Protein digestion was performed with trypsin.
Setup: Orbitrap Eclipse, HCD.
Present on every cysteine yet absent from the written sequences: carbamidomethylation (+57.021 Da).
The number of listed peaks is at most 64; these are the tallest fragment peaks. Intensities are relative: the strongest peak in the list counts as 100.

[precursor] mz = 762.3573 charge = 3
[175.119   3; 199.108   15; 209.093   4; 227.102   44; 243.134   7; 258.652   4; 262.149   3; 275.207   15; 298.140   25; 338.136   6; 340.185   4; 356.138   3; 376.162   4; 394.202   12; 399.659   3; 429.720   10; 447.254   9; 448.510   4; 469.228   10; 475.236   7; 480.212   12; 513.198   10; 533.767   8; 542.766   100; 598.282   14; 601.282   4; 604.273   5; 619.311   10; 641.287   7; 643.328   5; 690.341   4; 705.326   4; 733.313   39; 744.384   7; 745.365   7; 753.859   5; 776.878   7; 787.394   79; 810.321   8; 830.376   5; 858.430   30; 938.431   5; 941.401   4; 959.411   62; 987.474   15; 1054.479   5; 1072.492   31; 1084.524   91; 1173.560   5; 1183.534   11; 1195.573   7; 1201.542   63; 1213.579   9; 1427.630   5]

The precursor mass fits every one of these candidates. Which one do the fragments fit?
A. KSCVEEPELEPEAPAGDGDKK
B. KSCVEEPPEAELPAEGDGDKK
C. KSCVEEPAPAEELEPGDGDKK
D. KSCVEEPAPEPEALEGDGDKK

Option: A; peptide: KSCVEEPELEPEAPAGDGDKK. b and y ion matches: 24 for A, 9 for B, 9 for C and 9 for D.

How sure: 99%
Fragment matches: 199.108 is b2-NH3 | 209.093 is int EP-H2O | 227.102 is int EP | 243.134 is int EL | 275.207 is y2 | 298.140 is int PEA | 340.185 is int PEL | 376.162 is b3 | 394.202 is y8²⁺ | 429.720 is y9²⁺ | 447.254 is y4 | 469.228 is int EPEL | 475.236 is b4 | 480.212 is b8²⁺ | 533.767 is y11-H2O²⁺ | 542.766 is y11²⁺ | 598.282 is y12-H2O²⁺ | 601.282 is b10²⁺ | 604.273 is b5 | 619.311 is y6 | 641.287 is b11-NH3²⁺ | 690.341 is y7 | 705.326 is b12-H2O²⁺ | 733.313 is b6 | 776.878 is y15²⁺ | 787.394 is y8 | 830.376 is b7 | 858.430 is y9 | 941.401 is b8-H2O | 959.411 is b8 | 987.474 is y10 | 1054.479 is b9-H2O | 1072.492 is b9 | 1084.524 is y11 | 1183.534 is b10-H2O | 1195.573 is y12-H2O | 1201.542 is b10 | 1213.579 is y12 | 1427.630 is b12